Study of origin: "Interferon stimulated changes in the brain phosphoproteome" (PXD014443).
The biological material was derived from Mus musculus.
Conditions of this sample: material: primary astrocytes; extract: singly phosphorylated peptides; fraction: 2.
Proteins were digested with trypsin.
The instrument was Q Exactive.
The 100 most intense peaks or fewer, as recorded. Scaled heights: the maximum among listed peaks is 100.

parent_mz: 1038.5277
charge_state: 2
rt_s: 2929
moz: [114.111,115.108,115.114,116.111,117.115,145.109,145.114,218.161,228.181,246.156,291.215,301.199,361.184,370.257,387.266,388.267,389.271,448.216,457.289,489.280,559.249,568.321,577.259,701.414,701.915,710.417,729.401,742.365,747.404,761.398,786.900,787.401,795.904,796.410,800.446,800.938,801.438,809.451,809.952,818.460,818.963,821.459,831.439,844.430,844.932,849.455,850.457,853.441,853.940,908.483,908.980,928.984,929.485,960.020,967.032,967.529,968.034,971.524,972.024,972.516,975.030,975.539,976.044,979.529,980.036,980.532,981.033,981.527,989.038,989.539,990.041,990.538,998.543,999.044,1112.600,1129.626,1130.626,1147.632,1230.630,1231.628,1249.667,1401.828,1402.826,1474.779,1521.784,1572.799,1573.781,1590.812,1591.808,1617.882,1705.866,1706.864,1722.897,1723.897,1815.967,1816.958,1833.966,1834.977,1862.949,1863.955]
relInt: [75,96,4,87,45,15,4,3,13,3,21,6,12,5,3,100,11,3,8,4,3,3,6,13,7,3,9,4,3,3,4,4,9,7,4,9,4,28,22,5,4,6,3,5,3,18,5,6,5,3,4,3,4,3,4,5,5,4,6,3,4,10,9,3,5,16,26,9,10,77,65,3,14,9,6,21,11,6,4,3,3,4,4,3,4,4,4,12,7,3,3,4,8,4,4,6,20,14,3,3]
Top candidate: [iTRAQ4plex]-TDSEK[iTRAQ4plex]PFRGSQS[Phospho]PK[iTRAQ4plex] (confidence 99%)
Molecular formula: C78[13C]9H143N23[15N]3O30P
Calculated mass: 2075.0414 Da
Precursor mass error: -0.3 ppm
Bond coverage: 9 of 13
Protein match: Thyroid hormone receptor-associated protein 3 (Thrap3, Q569Z6)
Species: Mus musculus
Order taken from the database: P6-R8, G9-Q11
Annotated peaks: 114.111 tag reporter | 115.108 tag reporter | 115.114 tag reporter | 116.111 tag reporter | 117.115 tag reporter | 145.109 tag ion | 218.161 a1 | 246.156 b1 | 291.215 y1 | 361.184 b2 | 370.257 y2-H2O | 388.267 y2 | 389.271 y2 M+1 | 448.216 b3 | 457.289 y3-H3PO4 | 489.280 internal SEK[iTRAQ4plex] | 559.249 b4-H2O | 577.259 b4 | 701.414 y10-H3PO4^2 | 701.915 y10-H3PO4^2 M+1 | 729.401 y6-H3PO4 | 761.398 b11^2 | 795.904 b12-H3PO4^2 | 796.410 b12-H3PO4^2 M+1 | 809.451 y12-H3PO4^2 | 809.952 y12-H3PO4^2 M+1 | 821.459 a5 | 831.439 b5-H2O | 844.430 b13-H3PO4^2 | 844.932 b13-H3PO4^2 M+1 | 849.455 b5 | 850.457 b5 M+1 | 929.485 b6-NH3 | 989.539 precursor-H3PO4^2 | 990.041 precursor-H3PO4^2 M+1 | 990.538 precursor-H3PO4^2 M+2 | 1129.626 y9-H3PO4 | 1130.626 y9-H3PO4 M+1 | 1249.667 b8 | 1401.828 y10-H3PO4 | 1402.826 y10-H3PO4 M+1 | 1521.784 b11 | 1590.812 b12-H3PO4 | 1591.808 b12-H3PO4 M+1 | 1617.882 y12-H3PO4